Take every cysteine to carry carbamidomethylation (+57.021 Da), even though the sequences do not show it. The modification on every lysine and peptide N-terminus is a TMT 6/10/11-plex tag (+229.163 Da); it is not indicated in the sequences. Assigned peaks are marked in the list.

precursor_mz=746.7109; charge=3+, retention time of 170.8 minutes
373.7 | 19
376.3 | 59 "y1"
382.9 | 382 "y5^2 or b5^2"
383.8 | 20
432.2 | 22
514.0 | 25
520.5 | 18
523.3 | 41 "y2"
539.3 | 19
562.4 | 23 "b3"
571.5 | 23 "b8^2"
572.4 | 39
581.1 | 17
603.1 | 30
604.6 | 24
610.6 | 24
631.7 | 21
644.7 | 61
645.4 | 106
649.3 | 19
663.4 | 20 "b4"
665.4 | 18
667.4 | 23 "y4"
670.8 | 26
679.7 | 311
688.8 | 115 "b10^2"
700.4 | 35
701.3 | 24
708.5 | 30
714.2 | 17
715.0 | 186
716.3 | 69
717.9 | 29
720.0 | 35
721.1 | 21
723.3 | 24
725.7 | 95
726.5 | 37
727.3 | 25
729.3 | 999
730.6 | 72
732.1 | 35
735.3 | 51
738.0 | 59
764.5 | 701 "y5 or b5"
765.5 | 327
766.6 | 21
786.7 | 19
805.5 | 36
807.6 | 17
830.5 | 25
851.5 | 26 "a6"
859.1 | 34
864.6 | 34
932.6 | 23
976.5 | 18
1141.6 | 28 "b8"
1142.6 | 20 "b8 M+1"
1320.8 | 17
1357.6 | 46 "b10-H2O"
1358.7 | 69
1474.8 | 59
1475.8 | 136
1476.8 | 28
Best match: GQFTTDFDFSVPGSM[+15.9949]K
Posterior probability: 0.99
Could also be: n/a
Formula: C95[13C]8H154N20[15N]2O31S
Precursor mass error: +1.3 ppm
Explained intensity: 30%
Backbone bonds with an ion: 7 of 15
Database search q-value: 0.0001
Protein: Transformation/transcription domain-associated protein (TRRAP, Q9Y4A5)
Position in protein: 3418-3433
Species: Homo sapiens
Measured neutral mass: 2237.111 Da
Order not fixed by the main ion series: G1-F3, T5-D8, F9-S10, V11-P12, G13-S14

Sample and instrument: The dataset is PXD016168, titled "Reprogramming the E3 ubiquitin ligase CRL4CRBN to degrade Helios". Species sampled: Homo sapiens. Sample details: run type: fraction series; strain: Jurkat; material: cells; health: T-cell acute lymphoblastic leukemia cell line; time: 4 hours; tmt channels: vehicle (DMSO) x3, ALV1 1 µM, ALV2 1 µM; fraction: 19. Cleaved with trypsin. Acquisition details: instrument Orbitrap Fusion Lumos, fragmentation CID. The fragment scans are low resolution (about ±0.5 m/z).